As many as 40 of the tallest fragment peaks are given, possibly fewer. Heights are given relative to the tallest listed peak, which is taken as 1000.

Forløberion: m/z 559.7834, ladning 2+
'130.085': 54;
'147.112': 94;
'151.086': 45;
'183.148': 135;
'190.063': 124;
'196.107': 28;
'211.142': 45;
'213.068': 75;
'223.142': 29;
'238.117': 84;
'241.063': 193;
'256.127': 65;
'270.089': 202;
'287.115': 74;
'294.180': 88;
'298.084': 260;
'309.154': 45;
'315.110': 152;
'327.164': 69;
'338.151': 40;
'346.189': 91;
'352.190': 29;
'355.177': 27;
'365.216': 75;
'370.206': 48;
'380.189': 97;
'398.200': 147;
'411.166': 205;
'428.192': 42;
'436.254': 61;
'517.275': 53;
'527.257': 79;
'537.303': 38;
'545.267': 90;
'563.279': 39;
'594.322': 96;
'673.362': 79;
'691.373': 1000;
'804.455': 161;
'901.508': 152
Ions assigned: y1 +K at 147.112, y2 +F at 294.180, y3 +A at 365.216, y4 +A at 436.254, y5 +T at 537.303, y6 +G at 594.322, y7 +P at 691.373, y7^2 at 346.189, y8 +L at 804.455, y9 +P at 901.508, b2 +(cam)-C(cam)P at 315.110, b3 +L at 428.192, y1-NH3 at 130.085, y7-H2O at 673.362, a1 at 190.063, a2 at 287.115, int. PL-CO at 183.148, int. PL at 211.142, int. PGT-H2O at 238.117, int. PGT at 256.127, int. PGTA at 327.164, int. PGTAA at 398.200, int. PGTAAF at 545.267
Call: (cam)-C(cam)PLPGTAAFK
Estimated confidence: strong, 90%
Competing matches: none in contention
Intensity explained: 67% | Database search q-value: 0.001 | Protein match: Latent-transforming growth factor beta-binding protein 1 (LTBP1, Q14766) | Residues: 717-726 | Organism: Homo sapiens | Residues whose order the peaks leave open: none

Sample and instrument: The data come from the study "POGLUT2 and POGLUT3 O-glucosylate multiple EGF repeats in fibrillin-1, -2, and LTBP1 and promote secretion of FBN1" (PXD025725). organism=Homo sapiens. Protein digestion was performed with trypsin. The spectra come from Q Exactive, and fragmentation was by HCD.